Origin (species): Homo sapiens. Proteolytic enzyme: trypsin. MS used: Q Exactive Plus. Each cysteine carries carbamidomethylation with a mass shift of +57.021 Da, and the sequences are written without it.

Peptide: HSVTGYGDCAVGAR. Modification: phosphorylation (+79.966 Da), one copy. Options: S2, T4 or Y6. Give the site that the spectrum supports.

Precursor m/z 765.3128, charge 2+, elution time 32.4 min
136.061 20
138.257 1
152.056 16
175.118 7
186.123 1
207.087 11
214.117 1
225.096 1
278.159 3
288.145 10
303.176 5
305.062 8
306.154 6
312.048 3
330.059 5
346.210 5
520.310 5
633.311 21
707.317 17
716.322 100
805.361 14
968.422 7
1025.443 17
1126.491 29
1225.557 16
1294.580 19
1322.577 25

The modification lies on S2, hence HS(ph)VTGYGDCAVGAR. Fits S2, not T4: b2 at 305.062, y11 at 1126.491 and y12 at 1225.557. Localization to S2 is in line with y10 at 1025.443, y11 at 1126.491 and y12 at 1225.557; localization to Y6 is not.

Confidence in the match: high, 99%
Assigned peaks:
* 716.32 = parent-H3PO4²⁺
* 1126.49 = y11
* 633.31 = y6
* 1294.58 = y13-H3PO4
* 1025.44 = y10
* 1225.56 = y12
* 805.36 = y8
* 207.09 = b2-H3PO4
* 305.06 = b2
* 968.42 = y9
* 175.12 = y1
* 306.15 = b3-H3PO4
* 303.18 = y3